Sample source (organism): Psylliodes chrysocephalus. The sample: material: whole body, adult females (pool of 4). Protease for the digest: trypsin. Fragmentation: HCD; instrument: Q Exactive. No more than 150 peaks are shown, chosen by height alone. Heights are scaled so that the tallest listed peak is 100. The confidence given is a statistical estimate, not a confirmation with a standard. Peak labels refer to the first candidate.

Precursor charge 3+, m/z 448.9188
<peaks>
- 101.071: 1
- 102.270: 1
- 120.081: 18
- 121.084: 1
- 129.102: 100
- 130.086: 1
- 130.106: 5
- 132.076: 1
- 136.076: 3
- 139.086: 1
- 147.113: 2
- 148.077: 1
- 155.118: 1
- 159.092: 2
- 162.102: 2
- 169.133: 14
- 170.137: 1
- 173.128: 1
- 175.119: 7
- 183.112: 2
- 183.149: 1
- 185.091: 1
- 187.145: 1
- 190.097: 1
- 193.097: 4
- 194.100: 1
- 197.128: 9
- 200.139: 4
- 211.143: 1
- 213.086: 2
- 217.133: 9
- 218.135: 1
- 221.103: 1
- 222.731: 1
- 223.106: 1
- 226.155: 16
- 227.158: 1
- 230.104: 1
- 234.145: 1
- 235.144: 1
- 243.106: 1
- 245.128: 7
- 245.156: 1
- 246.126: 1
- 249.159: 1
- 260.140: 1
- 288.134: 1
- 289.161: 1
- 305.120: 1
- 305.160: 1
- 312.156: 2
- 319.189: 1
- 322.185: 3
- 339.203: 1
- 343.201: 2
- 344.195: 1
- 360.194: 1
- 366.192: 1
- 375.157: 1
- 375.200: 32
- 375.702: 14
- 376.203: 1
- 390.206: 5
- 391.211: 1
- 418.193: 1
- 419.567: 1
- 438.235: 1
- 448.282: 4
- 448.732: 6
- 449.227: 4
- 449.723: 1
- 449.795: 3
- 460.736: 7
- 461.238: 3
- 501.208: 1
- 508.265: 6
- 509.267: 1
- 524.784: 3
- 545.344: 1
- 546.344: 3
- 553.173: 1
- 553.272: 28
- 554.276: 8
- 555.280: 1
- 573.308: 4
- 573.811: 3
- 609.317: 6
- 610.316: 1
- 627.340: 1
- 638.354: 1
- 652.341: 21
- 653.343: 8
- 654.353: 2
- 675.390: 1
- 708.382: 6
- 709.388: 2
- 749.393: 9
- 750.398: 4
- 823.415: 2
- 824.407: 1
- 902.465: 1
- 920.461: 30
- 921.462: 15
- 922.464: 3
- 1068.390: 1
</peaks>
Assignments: 175.119 -> y1, 322.185 -> y2, 508.265 -> y3, 609.317 -> y4, 305.160 -> y4^2, 708.382 -> y5, 823.415 -> y6, 920.461 -> y7, 460.736 -> y7^2, 524.784 -> y8^2, 573.308 -> y9^2, 200.139 -> b2, 319.189 -> b6^2, 246.126 -> y3-17^2, 183.112 -> b2-17, 312.156 -> internal-PDV, 438.235 -> internal-PKPD, 638.354 -> internal-PKPDVT, 120.081 -> Imm-F, 159.092 -> Imm-W, 121.084 -> Imm-F+i, 461.238 -> y7^2+i, 509.267 -> y3+i, 573.811 -> y9^2+i, 610.316 -> y4+i, 709.388 -> y5+i, 921.462 -> y7+i, 922.464 -> y7+2i
Top candidate: AKPKPDVTWFR
Assignment confidence: 0.99
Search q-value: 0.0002 | Source protein: non-specific serine/threonine protein kinase (PSYICH_LOCUS4557, A0A9P0CR31) | Location: 463-473 | Organism: Psylliodes chrysocephalus | Measured neutral mass: 1343.735 Da | Order not fixed by the main ion series: A1-K2
Probable second peptide in the scan: FPVYTNR, charge 2, m/z 448.73; its peaks: 245.128 -> b2, 289.161 -> y2, 344.195 -> b3, 390.206 -> y3, 553.272 -> y4, 652.341 -> y5, 749.393 -> y6